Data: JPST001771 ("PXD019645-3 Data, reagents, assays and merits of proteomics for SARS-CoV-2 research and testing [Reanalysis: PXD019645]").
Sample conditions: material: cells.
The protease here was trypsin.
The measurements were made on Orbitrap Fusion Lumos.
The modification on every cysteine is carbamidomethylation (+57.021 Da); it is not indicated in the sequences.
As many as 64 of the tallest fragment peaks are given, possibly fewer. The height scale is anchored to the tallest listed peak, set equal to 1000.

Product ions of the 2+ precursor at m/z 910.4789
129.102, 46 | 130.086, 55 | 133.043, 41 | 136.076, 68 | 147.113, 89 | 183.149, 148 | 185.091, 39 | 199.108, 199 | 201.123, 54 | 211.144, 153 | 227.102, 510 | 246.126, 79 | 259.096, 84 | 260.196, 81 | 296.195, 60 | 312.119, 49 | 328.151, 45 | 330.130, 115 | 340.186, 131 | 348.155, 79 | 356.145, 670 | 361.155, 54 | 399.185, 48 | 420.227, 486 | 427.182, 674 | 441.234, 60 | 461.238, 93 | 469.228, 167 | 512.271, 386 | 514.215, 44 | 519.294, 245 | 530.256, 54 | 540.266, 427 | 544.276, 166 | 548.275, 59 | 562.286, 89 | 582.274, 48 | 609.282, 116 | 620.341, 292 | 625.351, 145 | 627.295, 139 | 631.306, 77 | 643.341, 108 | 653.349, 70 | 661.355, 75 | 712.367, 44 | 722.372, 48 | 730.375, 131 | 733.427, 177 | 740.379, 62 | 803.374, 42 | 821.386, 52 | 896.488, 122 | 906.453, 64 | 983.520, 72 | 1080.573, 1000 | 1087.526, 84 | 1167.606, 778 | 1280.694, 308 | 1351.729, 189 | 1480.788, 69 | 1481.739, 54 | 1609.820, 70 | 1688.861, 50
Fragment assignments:
| m/z | ion |
|---|---|
| 1080.573 | y9+ |
| 1167.606 | y10+ |
| 427.182 | int PEEA |
| 356.145 | int PEE |
| 227.102 | int PE |
| 420.227 | y3+ |
| 540.266 | b5+ |
| 512.271 | a5+ |
| 1280.694 | y11+ |
| 620.341 | y5+ |
| 519.294 | y4+ |
| 199.108 | int PE-CO |
| 1351.729 | y12+ |
| 733.427 | y6+ |
| 469.228 | b4+ |
| 211.144 | b2+ |
| 183.149 | a2+ |
| 625.351 | a6+ |
| 627.295 | int PEEALS |
| 340.186 | b3+ |
| 896.488 | y7+ |
| 330.130 | int EEA |
| 461.238 | int PSYL |
| 147.113 | y1+ |
| 562.286 | int PSYLT |
| 1087.526 | b10+ |
| 260.196 | y2+ |
| 348.155 | int PSY |
| 661.355 | int PSYLTV |
| 983.520 | y8+ |
| 653.349 | b6+ |
| 1609.820 | y14+ |
| 136.076 | imm. Y |
| 906.453 | b9-H2O+ |
| 740.379 | b7+ |
| 441.234 | a4+ |
| 130.086 | y1-NH3+ |
| 201.123 | int LS |
| 361.155 | int TVC |
| 1688.861 | y15-H2O+ |
| 312.119 | int EEA-H2O |
| 722.372 | b7-H2O+ |
| 129.102 | y1-H2O+ |
| 133.043 | imm. C(cam) |
| 185.091 | int SP |
Peptide candidates: {"IPEEALSPSYLTVCLK": "99%"}
Modified residues: only the fixed ones
Theoretical neutral mass: 1818.9437 Da
Error: -0.3 ppm
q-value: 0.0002
Precursor neutral mass: 1818.943 Da
Order not shown by the fragments: I1-P2